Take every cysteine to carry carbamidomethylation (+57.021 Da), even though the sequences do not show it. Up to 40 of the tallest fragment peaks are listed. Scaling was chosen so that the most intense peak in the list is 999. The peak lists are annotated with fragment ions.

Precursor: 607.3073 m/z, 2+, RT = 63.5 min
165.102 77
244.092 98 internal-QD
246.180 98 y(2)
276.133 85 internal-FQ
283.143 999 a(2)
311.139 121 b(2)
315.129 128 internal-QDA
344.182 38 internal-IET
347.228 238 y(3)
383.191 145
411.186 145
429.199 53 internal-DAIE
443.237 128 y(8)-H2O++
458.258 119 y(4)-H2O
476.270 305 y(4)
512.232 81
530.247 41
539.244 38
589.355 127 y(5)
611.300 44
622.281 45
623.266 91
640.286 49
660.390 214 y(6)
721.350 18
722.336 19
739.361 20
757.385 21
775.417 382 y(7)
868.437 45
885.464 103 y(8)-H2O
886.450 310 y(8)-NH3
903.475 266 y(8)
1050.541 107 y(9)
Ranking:
1. YFQDAIETVK - firm, 99%
Chemical formula: C56H84N12O18; Calculated mass: 1212.6027 Da; Explained intensity: 82%; Cleavages seen: 8 of 9; Protein: Type-4 ice-structuring protein LS-12 (AFP4, B5XDA4); Protein's organism: Salmo salar; Order taken from the database: V9-K10

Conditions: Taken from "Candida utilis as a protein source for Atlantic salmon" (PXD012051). organism=Salmo salar. Sample conditions: material: blood plasma. Protein digestion was performed with trypsin. Mass spectrometer: Q Exactive.